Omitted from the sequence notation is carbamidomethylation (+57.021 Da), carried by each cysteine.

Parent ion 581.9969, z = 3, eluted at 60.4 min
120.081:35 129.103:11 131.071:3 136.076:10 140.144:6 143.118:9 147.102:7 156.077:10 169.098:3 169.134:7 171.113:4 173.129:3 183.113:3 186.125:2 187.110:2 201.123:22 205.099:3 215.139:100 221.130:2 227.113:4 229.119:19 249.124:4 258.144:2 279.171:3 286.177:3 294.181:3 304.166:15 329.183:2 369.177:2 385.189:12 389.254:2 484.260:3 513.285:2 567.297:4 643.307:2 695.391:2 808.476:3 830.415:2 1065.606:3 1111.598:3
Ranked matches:
1. VETGVLKPGMVVTFAPV (70%)
2. anything else (30%)
Observed mass: 1742.969 Da
Marked peaks:
120.081 → imm. F
169.098 → int AP
201.123 → a2
215.139 → y2
221.130 → int TF-28
229.119 → b2
249.124 → int TF
258.144 → int TGV
286.177 → y3
369.177 → b4-18
385.189 → int PGMV
484.260 → int PGMVV
1111.598 → b11

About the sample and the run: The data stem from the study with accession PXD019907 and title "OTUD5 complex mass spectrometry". Species of origin: Homo sapiens. Affinity purification of Flag-tagged OTUD5 from nuclear extracts of a stable Hep3B cell line to identify interacting proteins, in particular E3 ubiquitin ligases. Sample details: strain: Hep3B; material: nuclear extract; genotype: stable Flag-OTUD5 overexpression; treatment: bait: Flag-OTUD5; medium: DMEM with 10% FBS; extract: anti-Flag M2 immunoprecipitation. Protease used: trypsin. Spectra were acquired by HCD fragmentation; the instrument was Q Exactive HF.